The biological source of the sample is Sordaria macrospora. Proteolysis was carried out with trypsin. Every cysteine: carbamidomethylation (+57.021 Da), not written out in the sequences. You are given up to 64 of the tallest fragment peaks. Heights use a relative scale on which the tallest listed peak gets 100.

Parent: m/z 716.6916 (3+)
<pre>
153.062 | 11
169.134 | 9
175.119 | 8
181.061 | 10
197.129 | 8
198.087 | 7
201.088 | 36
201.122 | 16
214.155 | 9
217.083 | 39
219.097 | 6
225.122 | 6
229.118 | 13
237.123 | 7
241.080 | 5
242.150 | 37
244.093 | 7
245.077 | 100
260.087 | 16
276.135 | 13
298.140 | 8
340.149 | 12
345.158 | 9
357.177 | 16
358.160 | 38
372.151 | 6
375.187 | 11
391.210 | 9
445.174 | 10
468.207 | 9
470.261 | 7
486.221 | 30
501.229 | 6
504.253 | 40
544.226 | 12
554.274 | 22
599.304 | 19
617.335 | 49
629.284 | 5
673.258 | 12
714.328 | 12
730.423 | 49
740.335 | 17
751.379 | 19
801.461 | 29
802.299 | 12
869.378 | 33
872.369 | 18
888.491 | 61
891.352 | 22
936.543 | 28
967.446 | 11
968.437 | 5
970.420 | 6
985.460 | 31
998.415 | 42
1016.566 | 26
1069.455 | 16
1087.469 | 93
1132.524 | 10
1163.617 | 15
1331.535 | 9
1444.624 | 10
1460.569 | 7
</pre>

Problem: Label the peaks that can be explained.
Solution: y1 = 175.119; y4 = 504.253; y5 = 617.335; y6 = 730.423; y7 = 801.461; y8 = 888.491; y10 = 1163.617; b3 = 260.087; b5 = 501.229; b6 = 629.284; b8 = 872.369; b9 = 985.460; b10 = 1132.524; b9-H2O = 967.446; b9-NH3 = 968.437; int(DLQ) = 357.177; int(QQD) = 372.151

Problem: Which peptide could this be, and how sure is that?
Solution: SGDLQQDQIFQSALLQSNR
Certainty: very strong
Likely also present: DELQIDLSM[Oxidation]PVGHYGEEEA, 3+, precursor 716.65. Ions: y2 = 219.097; b2 = 245.077; b3 = 358.160; b4 = 486.221; b5 = 599.304; b6 = 714.328; y8 = 891.352; y10 = 1087.469